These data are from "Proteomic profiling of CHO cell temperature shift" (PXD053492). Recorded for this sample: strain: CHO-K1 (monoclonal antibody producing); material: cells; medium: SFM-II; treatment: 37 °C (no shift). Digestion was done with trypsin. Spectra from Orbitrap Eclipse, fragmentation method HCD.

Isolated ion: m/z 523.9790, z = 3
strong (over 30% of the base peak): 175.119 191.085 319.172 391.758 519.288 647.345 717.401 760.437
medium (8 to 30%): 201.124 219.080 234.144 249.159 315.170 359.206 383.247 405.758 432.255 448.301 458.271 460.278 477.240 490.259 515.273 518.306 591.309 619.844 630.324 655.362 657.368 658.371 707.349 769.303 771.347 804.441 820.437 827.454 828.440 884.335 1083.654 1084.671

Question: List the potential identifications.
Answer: {"KTEKPLILQSLGSR": "99%"}

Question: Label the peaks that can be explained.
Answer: 175.119: y1 | 319.172: y3 | 432.255: y4 | 519.288: y5 | 647.345: y6 | 760.437: y7 | 1083.654: y10 | 405.758: b7++ | 630.324: y6-NH3 | 315.170: y6-H2O++ | 518.306: precursor-NH3+++

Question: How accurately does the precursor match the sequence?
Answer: The m/z should be 523.9823 in theory, so the error is -6.2 ppm.

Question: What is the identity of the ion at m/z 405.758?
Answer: The ion at m/z 405.758 is b7++, corresponding to the first 7 residues (KTEKPLI), charge 2+.